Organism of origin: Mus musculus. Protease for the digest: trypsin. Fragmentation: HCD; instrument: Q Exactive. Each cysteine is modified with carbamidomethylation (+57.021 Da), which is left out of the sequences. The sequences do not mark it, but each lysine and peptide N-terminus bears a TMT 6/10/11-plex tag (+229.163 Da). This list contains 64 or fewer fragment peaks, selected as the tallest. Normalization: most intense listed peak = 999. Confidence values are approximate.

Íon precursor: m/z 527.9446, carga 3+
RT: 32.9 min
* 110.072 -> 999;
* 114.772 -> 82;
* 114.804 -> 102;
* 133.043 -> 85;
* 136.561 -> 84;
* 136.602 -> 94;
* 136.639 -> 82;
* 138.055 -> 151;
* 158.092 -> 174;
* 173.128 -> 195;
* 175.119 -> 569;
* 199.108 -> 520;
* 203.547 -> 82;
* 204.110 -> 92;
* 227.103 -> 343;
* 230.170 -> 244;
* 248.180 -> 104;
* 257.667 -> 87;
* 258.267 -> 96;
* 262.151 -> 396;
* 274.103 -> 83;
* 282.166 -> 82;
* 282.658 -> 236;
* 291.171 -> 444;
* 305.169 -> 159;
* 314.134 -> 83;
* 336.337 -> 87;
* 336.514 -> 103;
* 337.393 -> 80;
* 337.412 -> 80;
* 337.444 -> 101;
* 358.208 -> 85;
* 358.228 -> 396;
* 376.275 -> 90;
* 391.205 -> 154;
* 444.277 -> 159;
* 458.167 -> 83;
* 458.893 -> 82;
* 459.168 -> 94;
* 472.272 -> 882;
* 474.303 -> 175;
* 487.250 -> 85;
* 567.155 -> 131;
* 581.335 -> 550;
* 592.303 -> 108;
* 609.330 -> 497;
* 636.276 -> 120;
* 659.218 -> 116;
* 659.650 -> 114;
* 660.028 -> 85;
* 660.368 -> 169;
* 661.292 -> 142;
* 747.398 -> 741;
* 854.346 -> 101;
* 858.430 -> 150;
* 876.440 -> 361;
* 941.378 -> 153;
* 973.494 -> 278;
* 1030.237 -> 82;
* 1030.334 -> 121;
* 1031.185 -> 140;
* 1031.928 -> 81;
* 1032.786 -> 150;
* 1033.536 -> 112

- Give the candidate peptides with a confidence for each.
  - QNHPESGEVTVR (prob. 0.99)

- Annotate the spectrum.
  y1 (175.119); y4 (474.303); y6 (660.368); y7 (747.398); y8 (876.440); y9 (973.494); y9++ (487.250); b1 (358.228); b2 (472.272); b3 (609.330); b3++ (305.169); y1-NH3 (158.092); y3-NH3 (358.208); y8-H2O (858.430); b3-NH3 (592.303); a2 (444.277); a3 (581.335); int PE-CO (199.108); int PE (227.103); int ESG (274.103); int PES (314.134); H immonium (110.072); tag ion (230.170)

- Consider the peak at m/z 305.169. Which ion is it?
  The ion b3++ gives the peak at m/z 305.169; it corresponds to the first 3 residues (QNH), charge 2+.

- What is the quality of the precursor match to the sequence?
  The calculated m/z is 527.9443, so the error is +0.6 ppm.